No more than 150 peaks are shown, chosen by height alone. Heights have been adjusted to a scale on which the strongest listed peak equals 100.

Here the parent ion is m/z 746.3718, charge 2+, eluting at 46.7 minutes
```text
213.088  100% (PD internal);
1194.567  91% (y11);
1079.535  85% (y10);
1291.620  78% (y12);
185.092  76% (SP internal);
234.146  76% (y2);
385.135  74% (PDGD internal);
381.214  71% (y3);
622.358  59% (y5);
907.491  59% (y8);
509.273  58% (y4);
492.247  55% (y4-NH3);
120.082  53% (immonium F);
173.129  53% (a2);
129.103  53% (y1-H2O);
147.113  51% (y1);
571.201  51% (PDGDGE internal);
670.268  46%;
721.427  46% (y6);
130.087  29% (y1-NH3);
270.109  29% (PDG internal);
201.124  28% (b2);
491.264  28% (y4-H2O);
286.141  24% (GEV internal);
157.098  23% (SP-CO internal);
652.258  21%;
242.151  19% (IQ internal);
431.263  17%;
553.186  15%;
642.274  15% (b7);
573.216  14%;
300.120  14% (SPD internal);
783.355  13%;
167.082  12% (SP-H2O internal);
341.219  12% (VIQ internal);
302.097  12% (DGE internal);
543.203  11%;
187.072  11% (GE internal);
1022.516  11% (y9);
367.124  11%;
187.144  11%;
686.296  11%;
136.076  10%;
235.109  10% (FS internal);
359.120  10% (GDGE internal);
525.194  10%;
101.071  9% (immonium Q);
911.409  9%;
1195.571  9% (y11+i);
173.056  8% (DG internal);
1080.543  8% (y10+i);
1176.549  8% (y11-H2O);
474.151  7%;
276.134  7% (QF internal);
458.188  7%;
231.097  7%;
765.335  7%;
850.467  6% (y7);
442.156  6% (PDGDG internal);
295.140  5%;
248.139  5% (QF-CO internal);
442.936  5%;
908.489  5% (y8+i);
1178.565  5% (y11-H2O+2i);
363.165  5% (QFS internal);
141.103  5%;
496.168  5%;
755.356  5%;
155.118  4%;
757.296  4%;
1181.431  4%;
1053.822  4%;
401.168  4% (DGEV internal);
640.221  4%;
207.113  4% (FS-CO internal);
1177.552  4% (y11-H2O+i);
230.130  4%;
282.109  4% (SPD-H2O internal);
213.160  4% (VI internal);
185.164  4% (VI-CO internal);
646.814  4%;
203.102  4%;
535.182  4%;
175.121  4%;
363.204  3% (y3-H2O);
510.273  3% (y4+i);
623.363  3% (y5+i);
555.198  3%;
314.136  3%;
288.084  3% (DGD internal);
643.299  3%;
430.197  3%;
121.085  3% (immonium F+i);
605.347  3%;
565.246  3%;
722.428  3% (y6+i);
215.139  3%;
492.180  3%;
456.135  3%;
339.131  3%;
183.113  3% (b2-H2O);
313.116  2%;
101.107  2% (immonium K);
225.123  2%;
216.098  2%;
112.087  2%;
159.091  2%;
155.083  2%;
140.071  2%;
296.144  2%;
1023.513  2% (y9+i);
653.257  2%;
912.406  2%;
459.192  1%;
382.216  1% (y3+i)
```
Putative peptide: ISPDGDGEVIQFSK (confidence 99%)
PTMs: none
Mass error: +2.5 ppm
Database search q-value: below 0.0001
From protein: Hexokinase (FUT82_04650, A0A0B7GQK8)
Measured neutral mass: 1490.729 Da
Residues the ladder does not order: I1-S2

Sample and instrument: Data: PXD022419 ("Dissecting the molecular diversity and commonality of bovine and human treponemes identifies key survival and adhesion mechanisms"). Sample conditions: material: cell pellet. enzyme=trypsin. MS instrument: Q Exactive.